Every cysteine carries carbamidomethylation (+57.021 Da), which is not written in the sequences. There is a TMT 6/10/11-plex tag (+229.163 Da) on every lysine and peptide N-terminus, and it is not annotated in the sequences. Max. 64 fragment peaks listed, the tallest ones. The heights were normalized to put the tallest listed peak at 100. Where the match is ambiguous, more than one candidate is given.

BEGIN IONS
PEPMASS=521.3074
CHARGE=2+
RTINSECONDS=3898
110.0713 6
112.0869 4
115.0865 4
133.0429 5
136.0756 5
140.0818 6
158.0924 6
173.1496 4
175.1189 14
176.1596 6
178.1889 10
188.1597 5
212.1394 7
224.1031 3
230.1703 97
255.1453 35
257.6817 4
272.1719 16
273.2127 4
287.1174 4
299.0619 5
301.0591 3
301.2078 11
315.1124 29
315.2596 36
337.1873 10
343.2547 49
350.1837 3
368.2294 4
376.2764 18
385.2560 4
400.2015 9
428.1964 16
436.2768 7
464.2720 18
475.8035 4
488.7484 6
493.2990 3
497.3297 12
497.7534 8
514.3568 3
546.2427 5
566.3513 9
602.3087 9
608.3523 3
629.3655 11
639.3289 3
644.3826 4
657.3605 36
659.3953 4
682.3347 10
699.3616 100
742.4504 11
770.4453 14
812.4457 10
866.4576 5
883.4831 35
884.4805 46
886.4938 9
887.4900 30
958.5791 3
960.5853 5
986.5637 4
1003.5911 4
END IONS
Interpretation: LPGCLPR (0.99)
PTMs: only the fixed ones; Precursor mass error: -0.1 ppm; Share of listed intensity explained: 60%; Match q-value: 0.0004; Species: Homo sapiens; Stretches of unproven order: none
Marked peaks: 112.0869: immonium R-NH3 | 133.0429: immonium C(cam) | 158.0924: y1-NH3 | 175.1189: y1 | 230.1703: whole tag | 255.1453: y2-NH3 | 272.1719: y2 | 315.1124: internal-PGC | 315.2596: a1 | 343.2547: b1 | 350.1837: y6++ | 368.2294: y3-NH3 | 385.2560: y3 | 428.1964: internal-PGCL | 497.3297: b3 | 602.3087: y5 | 629.3655: a4 | 657.3605: b4 | 682.3347: y6-NH3 | 699.3616: y6 | 742.4504: a5 | 770.4453: b5

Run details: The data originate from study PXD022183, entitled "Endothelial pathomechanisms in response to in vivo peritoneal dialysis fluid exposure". This one is from Homo sapiens. Proteins were subjected to digestion with trypsin. Fragment spectra were generated by HCD and measured on Q Exactive.